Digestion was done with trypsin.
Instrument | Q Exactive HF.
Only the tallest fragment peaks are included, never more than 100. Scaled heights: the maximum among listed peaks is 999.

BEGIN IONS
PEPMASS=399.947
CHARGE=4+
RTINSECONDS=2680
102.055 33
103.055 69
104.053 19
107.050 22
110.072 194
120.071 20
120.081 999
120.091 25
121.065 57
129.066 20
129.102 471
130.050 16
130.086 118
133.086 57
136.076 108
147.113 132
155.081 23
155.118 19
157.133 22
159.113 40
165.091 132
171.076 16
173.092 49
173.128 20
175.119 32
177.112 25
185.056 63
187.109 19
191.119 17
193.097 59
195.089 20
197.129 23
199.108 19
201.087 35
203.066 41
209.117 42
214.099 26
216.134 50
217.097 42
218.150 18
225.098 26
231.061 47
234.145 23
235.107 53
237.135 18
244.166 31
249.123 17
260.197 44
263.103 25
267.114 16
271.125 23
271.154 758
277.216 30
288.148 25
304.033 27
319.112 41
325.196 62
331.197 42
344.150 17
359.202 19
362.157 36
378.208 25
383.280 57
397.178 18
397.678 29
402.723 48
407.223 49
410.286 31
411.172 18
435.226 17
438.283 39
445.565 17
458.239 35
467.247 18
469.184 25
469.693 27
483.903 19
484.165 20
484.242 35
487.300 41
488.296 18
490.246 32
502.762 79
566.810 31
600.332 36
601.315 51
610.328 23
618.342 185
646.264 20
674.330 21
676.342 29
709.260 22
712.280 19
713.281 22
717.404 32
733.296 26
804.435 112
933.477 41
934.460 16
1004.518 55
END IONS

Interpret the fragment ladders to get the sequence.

The 4+ precursor at m/z 399.947 corresponds to a neutral mass of 1595.759 Da.

In the y series, reading runs from the C-terminus and begins at water plus a proton (19.018):
y1 147.113: +128.095 = K
y2 234.145: +87.032 = S
y3 331.197: +97.052 = P
y4 487.300: +156.103 = R
y5 618.342: +131.042 = M
y6 717.404: +99.062 = V
y7 804.435: +87.031 = S
y8 933.477: +129.042 = E
y9 1004.518: +71.041 = A
Last y ion to whole peptide (MH+): 592.25 = a gap (residues unknown)

These steps get as far as [gap 592.25]AESVMRPSK, leaving the gaps open.

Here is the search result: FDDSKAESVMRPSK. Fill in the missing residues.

592.25: FDDSK, 592.249 by calculation
Peptide mass: 1595.761 Da (calculated).

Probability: 0.99
Fragment matches:
mz,ion
147.113,y1 +K
234.145,y2 +S
331.197,y3 +P
487.300,y4 +R
618.342,y5 +M
717.404,y6 +V
359.202,y6²⁺
804.435,y7 +S
402.723,y7²⁺
933.477,y8 +E
467.247,y8²⁺
1004.518,y9 +A
502.762,y9²⁺
566.810,y10²⁺ +K
378.208,y10³⁺
610.328,y11²⁺ +S
407.223,y11³⁺
445.565,y12³⁺ +D
483.903,y13³⁺ +D
263.103,b2 +FD
397.178,b7²⁺
129.102,y1-H2O
130.086,y1-NH3
216.134,y2-H2O
600.332,y5-H2O
601.315,y5-NH3
458.239,y8-H2O²⁺
235.107,a2
102.055,immonium E
104.053,immonium M
120.081,immonium F